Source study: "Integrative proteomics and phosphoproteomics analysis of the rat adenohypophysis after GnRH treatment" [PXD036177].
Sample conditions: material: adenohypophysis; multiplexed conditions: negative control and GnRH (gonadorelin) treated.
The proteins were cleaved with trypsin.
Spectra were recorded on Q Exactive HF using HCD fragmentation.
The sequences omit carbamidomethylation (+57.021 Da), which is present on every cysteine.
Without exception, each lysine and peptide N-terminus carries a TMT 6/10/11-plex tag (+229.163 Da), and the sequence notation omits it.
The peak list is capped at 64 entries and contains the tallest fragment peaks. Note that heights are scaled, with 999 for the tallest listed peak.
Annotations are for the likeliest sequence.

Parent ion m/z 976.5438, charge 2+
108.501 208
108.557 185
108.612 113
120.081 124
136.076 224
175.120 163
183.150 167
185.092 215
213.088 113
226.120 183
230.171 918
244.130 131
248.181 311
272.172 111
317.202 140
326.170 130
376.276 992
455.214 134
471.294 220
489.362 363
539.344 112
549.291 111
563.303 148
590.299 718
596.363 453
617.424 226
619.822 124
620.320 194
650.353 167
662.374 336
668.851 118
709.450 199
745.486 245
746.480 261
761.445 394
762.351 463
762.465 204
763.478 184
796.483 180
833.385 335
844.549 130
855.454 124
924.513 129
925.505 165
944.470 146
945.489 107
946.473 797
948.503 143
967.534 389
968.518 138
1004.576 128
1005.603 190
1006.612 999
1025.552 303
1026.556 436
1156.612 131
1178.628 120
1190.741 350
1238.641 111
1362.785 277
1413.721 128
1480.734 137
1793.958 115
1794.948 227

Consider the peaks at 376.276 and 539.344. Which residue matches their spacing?
Gap 163.068: tyrosine (Y), residue mass 163.063.

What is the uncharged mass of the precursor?
It comes to 1951.073 Da, via (m/z − 1.00728) × 2.

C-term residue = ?
K = lysine.

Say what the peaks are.
376.276,y(1)+ +K
539.344,y(2)+ +Y
596.363,y(3)+ +G
709.450,y(4)+ +L
796.483,y(5)+ +S
1006.612,y(7)+ +PL
1190.741,y(9)+ +AL
1362.785,y(11)+ +GD
317.202,b(1)+ +S
590.299,b(4)+ +TGD
762.351,b(6)+ +GD
833.385,b(7)+ +A
946.473,b(8)+ +L
1156.612,b(10)+ +PL
967.534,parent-H2O++
136.076,immonium Y
230.171,tag ion

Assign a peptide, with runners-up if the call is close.
STGDGDALPLSLGYK (very strong, 99%)

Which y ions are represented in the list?
y1, y2, y3, y4, y5, y7, y9 and y11.

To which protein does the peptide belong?
Diphosphomevalonate decarboxylase (Mvd, Q62967), residues 96 to 110 (other genes whose proteins hold it: 1).

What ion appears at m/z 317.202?
m/z 317.202, ion b(1)+, the first residue (S), charge 1+.